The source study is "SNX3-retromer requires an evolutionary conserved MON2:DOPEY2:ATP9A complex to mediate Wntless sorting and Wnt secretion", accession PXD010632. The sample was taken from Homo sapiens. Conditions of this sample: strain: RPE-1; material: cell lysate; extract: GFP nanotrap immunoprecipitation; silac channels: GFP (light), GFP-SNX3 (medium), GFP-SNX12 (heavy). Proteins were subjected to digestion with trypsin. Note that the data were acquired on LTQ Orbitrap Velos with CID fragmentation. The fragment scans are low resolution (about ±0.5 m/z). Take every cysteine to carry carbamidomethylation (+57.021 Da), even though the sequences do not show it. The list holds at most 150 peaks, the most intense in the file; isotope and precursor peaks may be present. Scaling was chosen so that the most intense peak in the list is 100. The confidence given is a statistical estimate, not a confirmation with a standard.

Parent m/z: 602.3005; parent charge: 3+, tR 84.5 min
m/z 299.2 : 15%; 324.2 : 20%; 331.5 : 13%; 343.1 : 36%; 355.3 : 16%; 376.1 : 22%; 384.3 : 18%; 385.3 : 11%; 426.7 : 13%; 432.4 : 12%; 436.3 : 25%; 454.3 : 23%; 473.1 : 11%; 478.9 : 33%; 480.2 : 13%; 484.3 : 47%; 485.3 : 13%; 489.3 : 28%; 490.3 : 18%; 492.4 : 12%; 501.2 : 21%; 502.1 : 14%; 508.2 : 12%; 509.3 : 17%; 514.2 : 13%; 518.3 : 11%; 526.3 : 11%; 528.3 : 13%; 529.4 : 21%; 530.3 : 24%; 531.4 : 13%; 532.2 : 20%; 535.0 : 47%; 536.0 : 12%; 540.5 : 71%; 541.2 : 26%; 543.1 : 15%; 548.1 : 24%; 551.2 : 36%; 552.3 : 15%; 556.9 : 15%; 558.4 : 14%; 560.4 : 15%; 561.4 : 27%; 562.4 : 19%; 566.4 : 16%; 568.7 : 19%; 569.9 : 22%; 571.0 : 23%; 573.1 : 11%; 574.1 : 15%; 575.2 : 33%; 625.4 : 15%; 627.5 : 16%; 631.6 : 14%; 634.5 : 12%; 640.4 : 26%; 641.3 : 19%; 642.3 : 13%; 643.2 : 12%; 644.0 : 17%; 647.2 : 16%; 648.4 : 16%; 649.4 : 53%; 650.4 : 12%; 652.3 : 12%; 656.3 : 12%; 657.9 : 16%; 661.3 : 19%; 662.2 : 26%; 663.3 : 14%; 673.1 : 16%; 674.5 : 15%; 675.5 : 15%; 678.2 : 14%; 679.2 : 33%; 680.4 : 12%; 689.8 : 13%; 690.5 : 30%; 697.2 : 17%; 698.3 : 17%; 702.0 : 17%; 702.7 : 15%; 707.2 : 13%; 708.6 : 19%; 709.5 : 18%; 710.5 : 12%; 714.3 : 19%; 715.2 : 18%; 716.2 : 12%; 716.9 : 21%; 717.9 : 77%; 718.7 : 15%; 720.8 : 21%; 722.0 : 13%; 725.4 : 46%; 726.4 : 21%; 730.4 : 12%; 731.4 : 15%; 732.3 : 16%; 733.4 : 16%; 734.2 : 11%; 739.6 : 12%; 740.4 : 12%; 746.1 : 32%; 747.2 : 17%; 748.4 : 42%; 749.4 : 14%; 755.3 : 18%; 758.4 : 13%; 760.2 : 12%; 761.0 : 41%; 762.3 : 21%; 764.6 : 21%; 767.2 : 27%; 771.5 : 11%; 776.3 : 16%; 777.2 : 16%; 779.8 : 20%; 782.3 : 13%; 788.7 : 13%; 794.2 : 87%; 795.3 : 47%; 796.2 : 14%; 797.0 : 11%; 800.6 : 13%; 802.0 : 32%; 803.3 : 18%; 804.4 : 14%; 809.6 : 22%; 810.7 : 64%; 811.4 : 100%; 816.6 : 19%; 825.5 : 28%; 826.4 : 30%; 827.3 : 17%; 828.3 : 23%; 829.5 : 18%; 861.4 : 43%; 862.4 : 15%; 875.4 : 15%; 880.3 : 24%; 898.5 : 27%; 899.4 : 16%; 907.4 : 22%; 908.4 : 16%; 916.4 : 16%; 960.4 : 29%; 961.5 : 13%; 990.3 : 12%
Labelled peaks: 299.2 is y3 +SGK[Label:13C(6)15N(2)], 436.3 is y4 +H, 551.2 is y5 +D, 679.2 is y6 +Q, 794.2 is y7 +D, 907.4 is y8 +L, 454.3 is y8^2, 540.5 is y10^2 +TA, 649.4 is y12^2 +AF, 717.9 is y13^2 +H, 478.9 is y13^3, 810.7 is y14^2 +W, 508.2 is b4, 898.5 is b8, 826.4 is b15^2, 343.1 is a3, 552.3 is y5 M+1, 680.4 is y6 M+1, 795.3 is y7 M+1, 899.4 is b8 M+1, 908.4 is y8 M+1
First choice: AIWHAFTALDQDHSGK[Label:13C(6)15N(2)]
Reliability: secure
Calculated mass: 1803.8784 Da
Matched intensity: 23%
Bonds covered: 11 of 15
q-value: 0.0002
Protein: Switch-associated protein 70 (SWAP70, Q9UH65)
Organism: Homo sapiens
Precursor neutral mass: 1803.880 Da
Order not fixed by the main ion series: A1-I2, A5-F6, T7-A8, S14-G15